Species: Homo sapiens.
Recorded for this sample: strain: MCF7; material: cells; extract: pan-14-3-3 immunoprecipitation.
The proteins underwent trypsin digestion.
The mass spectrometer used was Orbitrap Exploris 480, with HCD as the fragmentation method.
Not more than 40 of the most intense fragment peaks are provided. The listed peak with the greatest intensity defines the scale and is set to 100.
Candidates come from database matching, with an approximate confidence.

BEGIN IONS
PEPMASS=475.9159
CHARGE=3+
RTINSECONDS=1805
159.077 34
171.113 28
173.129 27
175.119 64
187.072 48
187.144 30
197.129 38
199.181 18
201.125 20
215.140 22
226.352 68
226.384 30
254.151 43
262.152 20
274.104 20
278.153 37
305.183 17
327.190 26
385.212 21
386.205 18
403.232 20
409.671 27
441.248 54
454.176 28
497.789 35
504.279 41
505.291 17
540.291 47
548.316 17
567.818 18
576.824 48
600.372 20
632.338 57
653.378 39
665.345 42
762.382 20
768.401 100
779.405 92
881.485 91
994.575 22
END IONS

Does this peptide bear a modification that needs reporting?
None to report.

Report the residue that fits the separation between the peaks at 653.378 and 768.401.
The match is aspartate (D): gap 115.023, residue mass 115.027.

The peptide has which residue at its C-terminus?
Lysine (K).

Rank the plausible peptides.
SGEGTLLDLHQQK
Match probability: 99%

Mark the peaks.
| m/z | ion |
|---|---|
| 768.401 | y6 |
| 881.485 | y7 |
| 632.338 | y11-H2O++ |
| 441.248 | y7++ |
| 576.824 | y10++ |
| 187.072 | int GE |
| 540.291 | y4 |
| 653.378 | y5 |
| 197.129 | int TL-H2O |
| 497.789 | y8++ |
| 159.077 | int GT |
| 187.144 | int TL-CO |
| 327.190 | y5++ |
| 994.575 | y8 |
| 215.140 | int TL |
| 403.232 | y3 |
| 274.104 | b3 |
| 386.205 | y3-NH3 |
| 567.818 | y10-H2O++ |
| 548.316 | y9++ |

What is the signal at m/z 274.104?
m/z 274.104 represents b3, namely the first 3 residues (SGE), charge 1+.